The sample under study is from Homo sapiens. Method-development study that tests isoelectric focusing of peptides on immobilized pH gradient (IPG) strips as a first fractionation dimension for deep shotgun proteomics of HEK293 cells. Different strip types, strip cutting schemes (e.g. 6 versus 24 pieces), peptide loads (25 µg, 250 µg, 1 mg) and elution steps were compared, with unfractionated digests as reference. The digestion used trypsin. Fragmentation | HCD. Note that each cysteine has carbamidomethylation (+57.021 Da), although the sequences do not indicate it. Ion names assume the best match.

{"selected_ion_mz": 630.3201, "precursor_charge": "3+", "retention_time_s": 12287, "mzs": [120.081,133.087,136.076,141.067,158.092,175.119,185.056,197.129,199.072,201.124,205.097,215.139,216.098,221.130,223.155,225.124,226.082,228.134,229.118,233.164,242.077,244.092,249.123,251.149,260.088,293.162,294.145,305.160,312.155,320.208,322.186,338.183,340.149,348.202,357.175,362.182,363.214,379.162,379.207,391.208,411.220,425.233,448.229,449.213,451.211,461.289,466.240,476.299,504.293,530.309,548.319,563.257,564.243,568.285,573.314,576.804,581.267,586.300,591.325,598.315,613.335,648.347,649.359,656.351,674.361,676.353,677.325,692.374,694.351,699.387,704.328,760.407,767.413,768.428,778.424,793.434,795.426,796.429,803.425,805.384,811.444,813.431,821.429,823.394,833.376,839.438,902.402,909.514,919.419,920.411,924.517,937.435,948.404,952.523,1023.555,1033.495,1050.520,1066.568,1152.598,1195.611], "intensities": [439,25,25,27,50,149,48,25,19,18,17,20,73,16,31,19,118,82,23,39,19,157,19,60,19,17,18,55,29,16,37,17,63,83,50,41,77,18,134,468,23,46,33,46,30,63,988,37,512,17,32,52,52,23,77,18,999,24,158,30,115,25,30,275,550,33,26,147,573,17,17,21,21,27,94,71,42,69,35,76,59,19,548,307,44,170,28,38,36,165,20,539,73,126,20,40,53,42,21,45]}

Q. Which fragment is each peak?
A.
175.119,y1 +R
322.186,y2 +F
379.207,y3 +G
466.240,y4 +S
581.267,y5 +D
694.351,y6 +L
823.394,y7 +E
937.435,y8 +N
1050.520,y9 +I
141.067,b1 +[Carbamyl]-P
391.208,b3 +LH
504.293,b4 +I
591.325,b5 +S
692.374,b6 +T
839.438,b7 +F
952.523,b8 +I
1066.568,b9 +N
1195.611,b10 +E
158.092,y1-NH3
305.160,y2-NH3
362.182,y3-NH3
448.229,y4-H2O
449.213,y4-NH3
563.257,y5-H2O
564.243,y5-NH3
677.325,y6-NH3
805.384,y7-H2O
919.419,y8-H2O
920.411,y8-NH3
1033.495,y9-NH3
573.314,b5-H2O
674.361,b6-H2O
821.429,b7-H2O
411.220,b7-H2O(2+)
363.214,a3
476.299,a4
811.444,a7
201.124,int IS
205.097,int GF
216.098,int NE-CO
221.130,int TF-CO
223.155,int LH-CO
226.082,int NE-H2O
228.134,int IN
229.118,int LD
242.077,int DSG-H2O
244.092,int NE
249.123,int TF
251.149,int LH
260.088,int DSG
338.183,int HIS
357.175,int INE
120.081,immonium F

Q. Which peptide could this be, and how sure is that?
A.
1. [Carbamyl]-PLHISTFINELDSGFR: 99%

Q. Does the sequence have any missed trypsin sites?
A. None present.